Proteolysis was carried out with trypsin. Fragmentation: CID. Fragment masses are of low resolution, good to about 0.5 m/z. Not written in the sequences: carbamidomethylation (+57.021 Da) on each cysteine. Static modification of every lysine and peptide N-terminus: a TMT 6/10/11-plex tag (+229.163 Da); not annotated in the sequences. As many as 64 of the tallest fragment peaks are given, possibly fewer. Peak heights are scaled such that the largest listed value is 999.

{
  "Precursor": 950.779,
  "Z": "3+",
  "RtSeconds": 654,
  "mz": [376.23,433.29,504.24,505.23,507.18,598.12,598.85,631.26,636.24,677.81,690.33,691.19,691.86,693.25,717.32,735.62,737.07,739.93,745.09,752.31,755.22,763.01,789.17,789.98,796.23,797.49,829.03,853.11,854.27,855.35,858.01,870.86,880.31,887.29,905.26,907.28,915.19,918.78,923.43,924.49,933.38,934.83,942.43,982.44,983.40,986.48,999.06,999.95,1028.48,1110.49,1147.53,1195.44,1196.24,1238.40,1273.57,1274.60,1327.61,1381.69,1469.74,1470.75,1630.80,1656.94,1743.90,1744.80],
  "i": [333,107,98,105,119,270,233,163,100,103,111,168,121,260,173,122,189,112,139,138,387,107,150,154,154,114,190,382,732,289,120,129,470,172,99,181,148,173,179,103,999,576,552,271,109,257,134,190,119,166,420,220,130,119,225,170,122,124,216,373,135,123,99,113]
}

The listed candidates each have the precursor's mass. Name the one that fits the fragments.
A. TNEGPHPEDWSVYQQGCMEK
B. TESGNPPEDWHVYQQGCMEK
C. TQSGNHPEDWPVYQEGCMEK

C
Ion types: b and y; matched: 13 for A, 12 for B and 22 for C.

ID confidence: 99%
Assigned peaks: {"y1 +K": 376.23, "y2 +E": 505.23, "y3 +M": 636.24, "y4 +C": 796.23, "y6 +EG": 982.44, "y7 +Q": 1110.49, "y8 +Y": 1273.57, "y10 +PV": 1469.74, "y10(2+)": 735.62, "y14(2+)": 999.06, "b5": 717.32, "b6 +H": 854.27, "b9 +PED": 1195.44, "b10 +W": 1381.69, "b10(2+)": 691.19, "b11(2+) +P": 739.93, "b13(2+) +VY": 870.86, "b14(2+) +Q": 934.83, "b15(2+) +E": 999.95, "b19(2+)": 1238.40, "b7-H2O": 933.38, "a7": 923.43, "b6 iso1": 855.35, "y6 iso1": 983.40, "y8 iso1": 1274.60}